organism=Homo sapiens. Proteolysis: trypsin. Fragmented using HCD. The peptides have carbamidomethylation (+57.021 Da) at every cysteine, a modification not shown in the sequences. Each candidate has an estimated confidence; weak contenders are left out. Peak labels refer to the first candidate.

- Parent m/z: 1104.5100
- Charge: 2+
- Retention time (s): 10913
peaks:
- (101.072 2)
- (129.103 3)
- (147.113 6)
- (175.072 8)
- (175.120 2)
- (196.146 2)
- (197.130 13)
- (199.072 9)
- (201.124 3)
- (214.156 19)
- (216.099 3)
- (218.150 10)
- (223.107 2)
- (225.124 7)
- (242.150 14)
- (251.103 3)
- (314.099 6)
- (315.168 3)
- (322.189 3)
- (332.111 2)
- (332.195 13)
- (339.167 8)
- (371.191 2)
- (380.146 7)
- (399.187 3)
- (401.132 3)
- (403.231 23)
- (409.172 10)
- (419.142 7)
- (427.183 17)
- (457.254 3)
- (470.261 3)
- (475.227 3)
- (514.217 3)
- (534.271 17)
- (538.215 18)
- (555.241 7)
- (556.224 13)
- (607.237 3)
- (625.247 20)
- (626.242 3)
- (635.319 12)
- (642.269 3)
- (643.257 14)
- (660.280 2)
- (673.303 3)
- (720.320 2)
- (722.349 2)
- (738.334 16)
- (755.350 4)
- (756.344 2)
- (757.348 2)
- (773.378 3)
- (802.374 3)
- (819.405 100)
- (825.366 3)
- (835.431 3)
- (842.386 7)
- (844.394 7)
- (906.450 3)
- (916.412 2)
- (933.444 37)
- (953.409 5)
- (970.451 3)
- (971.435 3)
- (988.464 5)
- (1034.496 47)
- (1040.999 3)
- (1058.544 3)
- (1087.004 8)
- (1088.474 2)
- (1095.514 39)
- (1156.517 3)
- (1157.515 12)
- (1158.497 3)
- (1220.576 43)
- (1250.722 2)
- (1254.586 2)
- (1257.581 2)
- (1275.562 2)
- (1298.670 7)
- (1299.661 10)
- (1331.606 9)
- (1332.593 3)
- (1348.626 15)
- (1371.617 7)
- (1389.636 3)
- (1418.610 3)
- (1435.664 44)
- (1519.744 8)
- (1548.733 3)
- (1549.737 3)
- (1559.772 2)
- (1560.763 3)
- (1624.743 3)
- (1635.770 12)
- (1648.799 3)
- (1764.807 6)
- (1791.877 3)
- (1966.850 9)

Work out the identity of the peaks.
y(1) +K 147.113, y(2) +A 218.150, y(3) +N 332.195, y(4) +A 403.231, y(5) +M 534.271, y(6) +T 635.319, y(7) +S 722.349, y(8) +P 819.405, y(9) +N 933.444, y(10) +T 1034.496, y(11) +W 1220.576, y(12) +Q 1348.626, y(13) +S 1435.664, y(14) +L 1548.733, y(15) +S 1635.770, y(16) +E 1764.807, b(2) +QL 242.150, b(6) 660.280, b(7) +L 773.378, b(9) +SQ 988.464, b(12) +WTN 1389.636, y(1)-H2O 129.103, y(2)-NH3 201.124, y(3)-NH3 315.168, y(8)-NH3 802.374, y(9)-NH3 916.412, y(12)-NH3 1331.606, b(2)-NH3 225.124, b(3)-H2O 339.167, b(4)-NH3 427.183, b(5)-H2O 555.241, b(5)-NH3 556.224, b(6)-H2O 642.269, b(6)-NH3 643.257, b(7)-H2O 755.350, b(7)-NH3 756.344, b(8)-H2O 842.386, b(9)-H2O 970.451, b(9)-NH3 971.435, b(10)-H2O 1156.517, b(10)-NH3 1157.515, b(11)-H2O 1257.581, b(12)-H2O 1371.617, a(1) 101.072, a(2) 214.156, prec-H2O²⁺ 1095.514, SQ internal 216.099, N(+0.98)SE-H2O internal 314.099, N(+0.98)SE internal 332.111, N(+0.98)SES internal 419.142, y(14) iso1 1549.737

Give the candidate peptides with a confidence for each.
QLN(+0.98)SESLSQWTNPSTMANAK [0.90]

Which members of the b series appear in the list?
b2, b6, b7, b9 and b12.

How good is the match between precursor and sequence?
Against the calculated m/z of 1104.5155, the error is -5.0 ppm.